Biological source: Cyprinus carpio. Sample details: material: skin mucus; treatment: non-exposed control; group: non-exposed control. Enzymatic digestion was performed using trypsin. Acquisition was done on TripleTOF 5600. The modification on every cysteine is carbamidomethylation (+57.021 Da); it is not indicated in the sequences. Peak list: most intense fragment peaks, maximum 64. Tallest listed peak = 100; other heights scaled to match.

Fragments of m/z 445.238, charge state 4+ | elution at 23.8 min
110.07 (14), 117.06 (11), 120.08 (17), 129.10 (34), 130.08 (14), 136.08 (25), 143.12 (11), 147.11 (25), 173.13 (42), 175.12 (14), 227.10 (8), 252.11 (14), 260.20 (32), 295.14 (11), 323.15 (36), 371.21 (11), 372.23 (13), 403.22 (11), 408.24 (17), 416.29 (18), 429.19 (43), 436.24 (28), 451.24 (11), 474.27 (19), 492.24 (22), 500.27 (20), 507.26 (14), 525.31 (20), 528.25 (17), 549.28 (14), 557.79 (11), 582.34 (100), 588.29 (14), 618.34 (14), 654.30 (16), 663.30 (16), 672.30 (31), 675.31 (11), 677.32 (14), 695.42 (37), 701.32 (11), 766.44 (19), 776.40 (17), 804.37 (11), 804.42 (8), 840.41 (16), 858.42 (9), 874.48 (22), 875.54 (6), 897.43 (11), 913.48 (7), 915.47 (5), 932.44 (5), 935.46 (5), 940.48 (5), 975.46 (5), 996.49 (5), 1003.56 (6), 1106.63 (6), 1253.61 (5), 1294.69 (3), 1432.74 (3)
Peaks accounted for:
* 260.20 = y2 +IK
* 525.31 = y5 +GHA
* 582.34 = y6 +G
* 695.42 = y7 +L
* 1106.63 = y12
* 672.30 = b6
* 858.42 = b8 +VS
* 1253.61 = b13
* 130.08 = y1-NH3
* 654.30 = b6-H2O
* 840.41 = b8-H2O
* 897.43 = b9-H2O
* 117.06 = a2
* 252.11 = int. GGH
* 429.19 = int. YQH
* 528.25 = int. VYQH
* 110.07 = imm. H
* 136.08 = imm. Y
Proposed peptides: {"SGVYQHVSGPALGGHAIK": "highly likely, 90%"}
Modifications: none; Elemental formula: C79H124N24O23; Share of listed intensity explained: 41%; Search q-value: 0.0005; Precursor neutral mass: 1776.923 Da; Stretches of unproven order: S1-H6, V7-S8, G9-A11, G14-A16, I17-K18